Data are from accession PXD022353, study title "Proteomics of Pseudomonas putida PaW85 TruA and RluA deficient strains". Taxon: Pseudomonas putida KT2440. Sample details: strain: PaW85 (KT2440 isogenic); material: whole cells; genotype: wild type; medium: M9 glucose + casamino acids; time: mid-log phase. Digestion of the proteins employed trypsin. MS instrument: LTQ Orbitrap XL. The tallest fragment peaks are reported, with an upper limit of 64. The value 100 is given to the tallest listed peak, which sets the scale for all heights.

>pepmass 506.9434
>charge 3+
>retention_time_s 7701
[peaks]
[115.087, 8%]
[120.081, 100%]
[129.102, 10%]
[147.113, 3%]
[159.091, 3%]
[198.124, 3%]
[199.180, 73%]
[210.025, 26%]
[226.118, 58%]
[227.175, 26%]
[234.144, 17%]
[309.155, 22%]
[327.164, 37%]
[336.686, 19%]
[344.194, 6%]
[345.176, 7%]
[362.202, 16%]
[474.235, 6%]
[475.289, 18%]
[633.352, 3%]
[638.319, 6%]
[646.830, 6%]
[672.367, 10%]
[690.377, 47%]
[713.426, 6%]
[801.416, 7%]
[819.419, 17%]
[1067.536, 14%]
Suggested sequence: LLPQTFEGGTLQSK, 0.75; else LLPQTFEGGTIQSK, 0.25
Observed mass: 1517.808 Da
Assigned peaks (best match): immonium F at 120.081, y1-H2O at 129.102, y1 at 147.113, internal PQ-CO at 198.124, a2 at 199.180, internal PQ at 226.118, b2 at 227.175, y2 at 234.144, internal PQT-H2O at 309.155, internal PQT at 327.164, y7-H2O^2 at 336.686, y3-H2O at 344.194, y3-NH3 at 345.176, y3 at 362.202, internal PQTF at 474.235, y4 at 475.289, y6 at 633.352, y12-NH3^2 at 638.319, y12^2 at 646.830, y7-H2O at 672.367, y7 at 690.377, y8-H2O at 801.416, y8 at 819.419, y10 at 1067.536